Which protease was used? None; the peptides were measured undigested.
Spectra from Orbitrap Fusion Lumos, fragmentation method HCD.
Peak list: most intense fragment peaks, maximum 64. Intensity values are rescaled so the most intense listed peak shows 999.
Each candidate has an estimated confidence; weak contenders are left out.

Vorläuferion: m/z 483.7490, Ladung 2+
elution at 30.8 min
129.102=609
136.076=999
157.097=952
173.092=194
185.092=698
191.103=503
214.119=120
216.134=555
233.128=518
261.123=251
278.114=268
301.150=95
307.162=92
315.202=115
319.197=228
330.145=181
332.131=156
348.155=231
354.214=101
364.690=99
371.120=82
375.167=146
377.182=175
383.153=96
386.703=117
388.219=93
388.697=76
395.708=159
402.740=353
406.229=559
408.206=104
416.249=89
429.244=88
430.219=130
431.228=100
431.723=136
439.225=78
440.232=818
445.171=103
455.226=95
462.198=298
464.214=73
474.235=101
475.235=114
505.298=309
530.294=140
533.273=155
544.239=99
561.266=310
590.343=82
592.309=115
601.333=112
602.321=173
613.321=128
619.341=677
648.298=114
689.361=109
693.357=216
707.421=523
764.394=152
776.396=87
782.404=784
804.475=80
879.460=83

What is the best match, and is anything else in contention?
1) SPYNVSKTA: very high

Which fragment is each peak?
y2 = 191.103; y3 = 319.197; y4 = 406.229; y5 = 505.298; y6 = 619.341; y7 = 782.404; y8 = 879.460; y8 2+ = 440.232; b2 = 185.092; b3 = 348.155; b4 = 462.198; b5 = 561.266; b6 = 648.298; b7 = 776.396; b7 2+ = 388.697; b8 2+ = 439.225; y2-H2O = 173.092; y4-H2O = 388.219; y6-H2O = 601.333; y7-H2O = 764.394; y8-H2O 2+ = 431.228; y8-NH3 2+ = 431.723; b3-H2O = 330.145; b4-NH3 = 445.171; b5-NH3 = 544.239; b8-H2O 2+ = 430.219; a2 = 157.097; a5 = 533.273; parent-NH3 2+ = 475.235; int NV = 214.119; int SK = 216.134; int PY-CO = 233.128; int PY = 261.123; int YN = 278.114; int NVS = 301.150; int VSK = 315.202; int PYN = 375.167; int YNV = 377.182; int VSKT = 416.249; int NVSK = 429.244; int YNVS = 464.214; int PYNV = 474.235; int PYNVSK = 689.361; Y immonium = 136.076

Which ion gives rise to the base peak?
The ion Y immonium accounts for m/z 136.076: the immonium ion of tyrosine.